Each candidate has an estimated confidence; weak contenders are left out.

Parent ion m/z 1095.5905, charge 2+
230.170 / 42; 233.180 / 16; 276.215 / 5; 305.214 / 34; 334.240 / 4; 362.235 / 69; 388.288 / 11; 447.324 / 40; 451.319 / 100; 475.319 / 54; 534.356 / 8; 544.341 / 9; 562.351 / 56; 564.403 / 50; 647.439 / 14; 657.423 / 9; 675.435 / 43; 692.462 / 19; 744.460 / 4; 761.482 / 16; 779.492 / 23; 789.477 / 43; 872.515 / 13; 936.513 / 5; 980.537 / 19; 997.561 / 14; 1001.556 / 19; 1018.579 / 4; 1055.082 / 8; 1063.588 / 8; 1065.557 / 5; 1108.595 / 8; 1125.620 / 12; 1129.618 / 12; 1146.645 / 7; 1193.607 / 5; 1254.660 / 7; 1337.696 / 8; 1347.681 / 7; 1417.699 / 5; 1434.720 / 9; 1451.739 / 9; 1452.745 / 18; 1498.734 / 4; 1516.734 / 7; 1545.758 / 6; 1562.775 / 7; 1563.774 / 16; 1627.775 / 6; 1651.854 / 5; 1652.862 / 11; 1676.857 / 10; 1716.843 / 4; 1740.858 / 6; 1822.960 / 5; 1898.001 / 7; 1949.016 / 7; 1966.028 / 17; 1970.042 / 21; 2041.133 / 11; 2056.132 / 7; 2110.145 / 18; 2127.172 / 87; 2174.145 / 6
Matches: {"(tmtpro)-GISLNM(ox)EQW(diox)SQLK(tmtpro)": "90%"}
Mass error: +0.8 ppm
Matched intensity: 67%
Cleavages seen: 12 of 12
From protein: Activated RNA polymerase II transcriptional coactivator p15 (Sub1, P11031)
Precursor neutral mass: 2189.166 Da
Stretches of unproven order: none
Fragment ions: 305.21 = cleaved tag | 334.24 = a1 | 362.24 = b1 | 447.32 = a2 | 451.32 = y1 | 475.32 = b2 | 534.36 = a3 | 544.34 = b3-H2O | 562.35 = b3 | 564.40 = y2 | 647.44 = a4 | 657.42 = b4-H2O | 675.44 = b4 | 692.46 = y3 | 761.48 = y4-H2O | 779.49 = y4 | 789.48 = b5 | 872.52 = b6-CH4SO | 936.51 = b6 | 980.54 = y5-NH3 | 997.56 = y5 | 1001.56 = b7-CH4SO | 1063.59 = precursor-CH4SO^2 | 1065.56 = b7 | 1108.60 = y6-NH3 | 1125.62 = y6 | 1129.62 = b8-CH4SO | 1193.61 = b8 | 1254.66 = y7 | 1337.70 = y8-CH4SO | 1347.68 = b9-CH4SO | 1434.72 = b10-CH4SO | 1451.74 = y9-CH4SO | 1562.78 = b11-CH4SO | 1651.85 = y11-CH4SO

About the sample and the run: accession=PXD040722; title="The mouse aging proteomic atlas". The sample was prepared from Mus musculus. Sample conditions: strain: C57BL/6J; genotype: wild type; mixed in run: ages 6, 15, 24 and 30 months. Enzyme: trypsin. Instrument = Orbitrap Fusion Lumos.